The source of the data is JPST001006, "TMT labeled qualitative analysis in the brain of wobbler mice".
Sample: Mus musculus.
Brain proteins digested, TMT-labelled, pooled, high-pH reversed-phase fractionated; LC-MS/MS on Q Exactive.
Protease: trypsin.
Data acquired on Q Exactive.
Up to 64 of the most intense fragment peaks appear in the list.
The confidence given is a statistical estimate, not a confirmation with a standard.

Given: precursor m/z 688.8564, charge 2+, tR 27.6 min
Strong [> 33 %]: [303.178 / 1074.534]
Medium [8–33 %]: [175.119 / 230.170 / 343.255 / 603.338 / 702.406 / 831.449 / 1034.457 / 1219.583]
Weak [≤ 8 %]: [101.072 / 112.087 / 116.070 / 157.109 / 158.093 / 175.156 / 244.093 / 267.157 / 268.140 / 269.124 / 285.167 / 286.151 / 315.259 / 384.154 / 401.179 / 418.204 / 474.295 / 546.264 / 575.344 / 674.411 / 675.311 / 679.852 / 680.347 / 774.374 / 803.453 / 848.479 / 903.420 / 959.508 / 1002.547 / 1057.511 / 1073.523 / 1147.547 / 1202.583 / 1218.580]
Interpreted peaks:
| m/z | ion |
|---|---|
| 175.119 | y1 |
| 303.178 | y2 |
| 418.204 | y3 |
| 546.264 | y4 |
| 675.311 | y5 |
| 774.374 | y6 |
| 903.420 | y7 |
| 1034.457 | y8 |
| 343.255 | b1 |
| 474.295 | b2 |
| 603.338 | b3 |
| 702.406 | b4 |
| 831.449 | b5 |
| 959.508 | b6 |
| 1074.534 | b7 |
| 1202.583 | b8 |
| 157.109 | y1-H2O |
| 158.093 | y1-NH3 |
| 285.167 | y2-H2O |
| 286.151 | y2-NH3 |
| 401.179 | y3-NH3 |
| 1057.511 | b7-NH3 |
| 315.259 | a1 |
| 575.344 | a3 |
| 674.411 | a4 |
| 803.453 | a5 |
| 679.852 | precursor-H2O++ |
| 680.347 | precursor-NH3++ |
| 244.093 | QD internal |
| 101.072 | imm. Q |
| 112.087 | imm. R-NH3 |
| 230.170 | tag ion |
Leading candidate: (tmt)-LMEVEQDQR - high
Molecular formula: C54[13C]4H98N15[15N]O20S
Mass error: +1.0 ppm
Share of listed intensity explained: 91%
Residues the ladder does not order: none